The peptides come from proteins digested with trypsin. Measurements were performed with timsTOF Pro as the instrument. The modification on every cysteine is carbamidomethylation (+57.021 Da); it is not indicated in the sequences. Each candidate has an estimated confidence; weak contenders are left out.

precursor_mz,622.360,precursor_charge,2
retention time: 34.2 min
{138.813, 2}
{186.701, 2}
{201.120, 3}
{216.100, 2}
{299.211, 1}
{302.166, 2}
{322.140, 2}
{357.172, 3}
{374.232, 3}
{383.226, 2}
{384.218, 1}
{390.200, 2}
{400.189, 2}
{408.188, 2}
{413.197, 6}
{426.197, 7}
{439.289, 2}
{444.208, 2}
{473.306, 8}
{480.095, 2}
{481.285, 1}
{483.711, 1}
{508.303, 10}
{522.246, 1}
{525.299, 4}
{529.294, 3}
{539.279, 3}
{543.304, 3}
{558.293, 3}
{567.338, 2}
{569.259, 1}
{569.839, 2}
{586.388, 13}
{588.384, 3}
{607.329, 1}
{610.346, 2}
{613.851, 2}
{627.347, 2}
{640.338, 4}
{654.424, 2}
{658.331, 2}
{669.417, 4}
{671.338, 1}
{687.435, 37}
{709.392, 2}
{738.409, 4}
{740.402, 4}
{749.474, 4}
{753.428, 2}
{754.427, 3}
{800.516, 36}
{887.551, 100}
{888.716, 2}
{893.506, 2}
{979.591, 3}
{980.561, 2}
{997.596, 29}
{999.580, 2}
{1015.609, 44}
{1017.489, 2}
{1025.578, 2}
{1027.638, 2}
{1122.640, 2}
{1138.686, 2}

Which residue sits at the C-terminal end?
Lysine [K].

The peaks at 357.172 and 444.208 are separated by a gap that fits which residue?
Taking the difference yields 87.036, in agreement with serine (S), residue mass 87.032.

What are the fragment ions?
ion	m/z
a2	201.120
b3	357.172
y4	374.232
b4-H2O	426.197
b4	444.208
y5	473.306
y10++	508.303
b5-H2O	539.279
y6	586.388
precursor-NH3++	613.851
b6	658.331
y7-H2O	669.417
y7	687.435
y8	800.516
y9	887.551
y10-H2O	997.596
y10	1015.609

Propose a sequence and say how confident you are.
DIQSLTLVGGIK (confident)

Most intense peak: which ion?
m/z 887.551 is y9: the last 9 residues (SLTLVGGIK), charge 1+.